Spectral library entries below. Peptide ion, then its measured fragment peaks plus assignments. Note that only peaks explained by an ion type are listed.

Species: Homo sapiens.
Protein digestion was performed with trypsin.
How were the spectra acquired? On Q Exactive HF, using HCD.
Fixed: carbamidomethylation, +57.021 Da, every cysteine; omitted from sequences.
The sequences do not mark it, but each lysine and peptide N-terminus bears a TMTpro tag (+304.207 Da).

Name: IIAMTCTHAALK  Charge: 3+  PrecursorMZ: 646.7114
(104.0533, 18) <imm M>
(110.0717, 100) <imm H>
(181.1085, 5) <int. HA-CO>
(209.1035, 12) <int. HA>
(211.1191, 6) <int. TH-CO>
(239.1136, 4) <int. TH>
(280.1404, 4) <int. HAA>
(305.2144, 21) <whole tag>
(390.3042, 13) <a1>
(418.2985, 34) <b1>
(422.2712, 6) <y5^2>
(451.3203, 62) <y1>
(531.3832, 27) <b2>
(564.4046, 31) <y2>
(602.4203, 51) <b3>
(607.8207, 5) <b8-H2O^2>
(616.8265, 11) <b8^2>
(635.4420, 48) <y3>
(652.3455, 9) <b9^2>
(687.8642, 5) <b10^2>
(705.4695, 4) <a4>
(706.4789, 44) <y4>
(733.4607, 32) <b4>
(816.4995, 6) <b5-H2O>
(834.5102, 16) <b5>
(843.5402, 9) <y5>
(994.5380, 9) <b6>
(1077.5781, 9) <b7-H2O>
(1095.5870, 18) <b7>
Certainty: very high, 99%

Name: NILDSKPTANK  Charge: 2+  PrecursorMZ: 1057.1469
(305.2148, 42) <whole tag>
(419.2580, 38) <b1>
(451.3209, 30) <y1>
(504.3492, 13) <a2>
(520.3435, 7) <int. SK>
(532.3418, 31) <b2>
(565.3636, 21) <y2>
(627.4166, 11) <b3-H2O>
(636.4014, 15) <y3>
(645.4258, 20) <b3>
(677.4211, 13) <y7^2>
(702.4474, 20) <int. KPTA>
(760.4542, 58) <b4>
(834.5012, 100) <y5>
(847.4883, 12) <b5>
(1048.1407, 8) <prec-H2O^2>
(1048.6294, 13) <prec-NH3^2>
(1251.7913, 14) <a6>
(1261.7803, 10) <b6-H2O>
(1266.8016, 8) <y6>
(1279.7888, 47) <b6>
(1353.8387, 31) <y7>
(1468.8704, 12) <y8>
(1662.9786, 7) <b10>
Certainty: very high, 99%

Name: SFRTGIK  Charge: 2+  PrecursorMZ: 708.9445
(305.2146, 48) <whole tag>
(364.2520, 9) <a1>
(392.2467, 41) <b1>
(451.3203, 100) <y1>
(511.3208, 8) <a2>
(539.3152, 14) <b2>
(564.4052, 17) <y2>
(621.4251, 27) <y3>
(667.4143, 18) <a3>
(695.4045, 39) <b3>
(722.4749, 44) <y4>
(778.4424, 11) <b4-H2O>
(796.4556, 23) <b4>
(853.4769, 25) <b5>
(878.5638, 19) <y5>
(966.5513, 28) <b6>
(1025.6290, 17) <y6>
Certainty: very high, 98%

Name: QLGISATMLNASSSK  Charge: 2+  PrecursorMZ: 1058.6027
(305.2146, 27) <whole tag>
(405.2782, 21) <a1>
(433.2733, 100) <b1>
(451.3203, 37) <y1>
(518.3637, 11) <a2>
(538.3526, 30) <y2>
(546.3578, 42) <b2>
(603.3795, 61) <b3>
(607.3738, 5) <y3-H2O>
(625.3848, 35) <y3>
(688.4688, 26) <a4>
(712.4171, 42) <y4>
(716.4633, 59) <b4>
(783.4541, 27) <y5>
(785.4891, 5) <b5-H2O>
(803.4962, 32) <b5>
(846.5385, 5) <a6>
(856.5251, 10) <b6-H2O>
(874.5331, 20) <b6>
(880.4684, 4) <y6-NH3>
(897.4973, 39) <y6>
(947.5823, 3) <a7>
(957.5712, 11) <b7-H2O>
(975.5809, 32) <b7>
(1010.5831, 24) <y7>
(1049.5957, 7) <prec-H2O^2>
(1050.0929, 13) <prec-NH3^2>
(1078.6224, 3) <a8>
(1088.6111, 12) <b8-H2O>
(1106.6206, 19) <b8>
(1141.6212, 21) <y8>
(1219.7056, 19) <b9>
(1242.6709, 18) <y9>
(1313.7087, 12) <y10>
(1333.7495, 15) <b10>
(1400.7383, 25) <y11>
(1404.7860, 13) <b11>
(1491.8054, 4) <b12>
(1513.8124, 4) <y12>
(1570.8490, 14) <y13>
(1683.9327, 11) <y14>
Certainty: very high, 99%

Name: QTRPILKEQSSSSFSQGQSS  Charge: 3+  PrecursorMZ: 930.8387
(101.0714, 54) <imm Q>
(106.0504, 25) <y1>
(175.0716, 26) <y2-H2O>
(193.0822, 52) <y2>
(273.1196, 40) <int. SQG>
(303.1299, 45) <y3-H2O>
(401.1781, 23) <int. SQGQ>
(433.2737, 37) <b1>
(488.2108, 21) <y5-H2O>
(593.2523, 23) <y6>
(690.4238, 24) <b3>
(788.0000, 32) <b8^2>
(852.0268, 25) <b9^2>
(895.5464, 31) <b10^2>
(924.8325, 23) <prec-H2O^3>
(925.1614, 100) <prec-NH3^3>
(939.0605, 25) <b11^2>
(982.5822, 28) <b12^2>
(1017.0871, 27) <b13-H2O^2>
(1026.0931, 40) <b13^2>
(1099.6251, 45) <b14^2>
(1134.1327, 34) <b15-H2O^2>
(1143.1445, 57) <b15^2>
(1207.1649, 64) <b16^2>
(1235.6793, 40) <b17^2>
Certainty: very high, 99%

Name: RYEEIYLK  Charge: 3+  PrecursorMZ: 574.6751
(102.0556, 10) <imm E>
(136.0760, 90) <imm Y>
(305.2147, 64) <whole tag>
(441.7371, 16) <b4^2>
(451.3206, 100) <y1>
(564.4045, 25) <y2>
(579.8090, 14) <b6^2>
(727.4713, 15) <y3>
(736.3956, 11) <b3-NH3>
(865.4407, 10) <b4-NH3>
(882.4663, 10) <b4>
(1158.6133, 10) <b6>
(1243.7012, 10) <y7-H2O>
Certainty: very high, 99%